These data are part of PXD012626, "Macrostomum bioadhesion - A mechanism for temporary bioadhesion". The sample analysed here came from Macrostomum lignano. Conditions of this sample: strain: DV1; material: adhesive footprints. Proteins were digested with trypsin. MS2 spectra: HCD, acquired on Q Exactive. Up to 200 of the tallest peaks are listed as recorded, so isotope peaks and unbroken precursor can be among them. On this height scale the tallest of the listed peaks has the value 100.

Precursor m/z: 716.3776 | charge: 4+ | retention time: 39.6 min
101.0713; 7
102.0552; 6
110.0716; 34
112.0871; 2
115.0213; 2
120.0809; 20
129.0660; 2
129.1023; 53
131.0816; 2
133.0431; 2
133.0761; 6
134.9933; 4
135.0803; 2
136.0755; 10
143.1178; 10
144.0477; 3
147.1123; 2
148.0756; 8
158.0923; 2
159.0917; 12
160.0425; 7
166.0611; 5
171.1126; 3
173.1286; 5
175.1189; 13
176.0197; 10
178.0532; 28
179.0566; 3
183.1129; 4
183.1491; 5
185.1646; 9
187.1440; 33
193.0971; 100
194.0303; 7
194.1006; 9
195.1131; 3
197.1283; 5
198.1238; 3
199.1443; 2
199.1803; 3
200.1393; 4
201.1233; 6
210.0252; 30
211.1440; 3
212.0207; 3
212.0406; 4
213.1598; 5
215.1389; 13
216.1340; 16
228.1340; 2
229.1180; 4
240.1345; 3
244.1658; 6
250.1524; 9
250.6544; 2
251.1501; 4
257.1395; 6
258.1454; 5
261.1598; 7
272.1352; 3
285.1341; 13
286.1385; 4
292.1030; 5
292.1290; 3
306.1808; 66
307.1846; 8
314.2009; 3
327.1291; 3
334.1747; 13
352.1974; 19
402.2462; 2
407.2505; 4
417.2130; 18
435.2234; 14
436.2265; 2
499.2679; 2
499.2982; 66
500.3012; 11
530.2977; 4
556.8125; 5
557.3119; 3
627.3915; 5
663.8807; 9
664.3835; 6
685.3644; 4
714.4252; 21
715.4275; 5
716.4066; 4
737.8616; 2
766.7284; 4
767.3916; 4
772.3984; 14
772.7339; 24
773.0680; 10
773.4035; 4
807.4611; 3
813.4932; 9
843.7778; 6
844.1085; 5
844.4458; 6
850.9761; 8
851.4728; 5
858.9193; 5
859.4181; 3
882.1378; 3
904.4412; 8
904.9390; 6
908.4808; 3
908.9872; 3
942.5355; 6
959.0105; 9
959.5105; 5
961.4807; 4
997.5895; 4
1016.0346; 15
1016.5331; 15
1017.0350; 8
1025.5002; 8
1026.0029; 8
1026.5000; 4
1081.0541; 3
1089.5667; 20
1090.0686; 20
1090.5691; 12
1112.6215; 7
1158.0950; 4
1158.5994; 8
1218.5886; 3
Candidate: (cam)-YITIHFNTDSSRPFAIEVSKPINR (70%) or none of these (30%)
Measured neutral mass: 2861.481 Da
Fragment annotation: 102.06 -> imm. E | 110.07 -> imm. H | 112.09 -> imm. R-NH3 | 120.08 -> imm. F | 136.08 -> imm. Y | 158.09 -> y1-NH3 | 175.12 -> y1 | 183.15 -> PI-CO internal | 187.14 -> IT-CO internal | 193.10 -> a1 | 194.10 -> a1 isotope | 197.13 -> IT-H2O internal | 198.12 -> SK-H2O internal | 200.14 -> IN-CO internal | 201.12 -> EV-CO internal | 211.14 -> PI internal | 215.14 -> IT internal | 216.13 -> SK internal | 228.13 -> IN internal | 229.12 -> EV internal | 250.15 -> y4 2+ | 250.65 -> y4 2+ isotope | 251.15 -> IH internal | 257.14 -> HF-CO internal | 272.14 -> y2-NH3 | 285.13 -> HF internal | 286.14 -> HF internal isotope | 306.18 -> a2 | 307.18 -> a2 isotope | 314.20 -> y5 2+ | 334.17 -> b2 | 352.20 -> TIH internal | 402.25 -> y3 | 407.25 -> y7 2+ | 417.21 -> b3-H2O | 435.22 -> b3 | 436.23 -> b3 isotope | 499.27 -> TIHF internal | 499.30 -> y4 | 500.30 -> y4 isotope | 530.30 -> b4-H2O | 627.39 -> y5 | 685.36 -> b5 | 714.43 -> y6 | 715.43 -> y6 isotope | 737.86 -> b12-H2O 2+ | 772.40 -> y20 3+ | 772.73 -> y20 3+ isotope | 773.07 -> y20 3+ 2nd isotope | 773.40 -> y20 3+ 3rd isotope | 807.46 -> y14 2+ | 813.49 -> y7 | 843.78 -> y22 3+ | 844.11 -> y22 3+ isotope | 844.45 -> y22 3+ 2nd isotope | 850.98 -> y15 2+ | 851.47 -> y15 2+ isotope | 904.44 -> b15 2+ | 904.94 -> b15 2+ isotope | 908.48 -> y16 2+ | 908.99 -> y16 2+ isotope | 942.54 -> y8 | 959.01 -> y17 2+ | 959.51 -> y17 2+ isotope | 1016.03 -> y18 2+ | 1016.53 -> y18 2+ isotope | 1017.04 -> y18 2+ 2nd isotope | 1025.50 -> b17 2+ | 1026.00 -> b17 2+ isotope | 1026.50 -> b17 2+ 2nd isotope | 1081.05 -> y19-NH3 2+ | 1089.57 -> y19 2+ | 1090.07 -> y19 2+ isotope | 1090.57 -> y19 2+ 2nd isotope | 1158.10 -> y20 2+ | 1158.60 -> y20 2+ isotope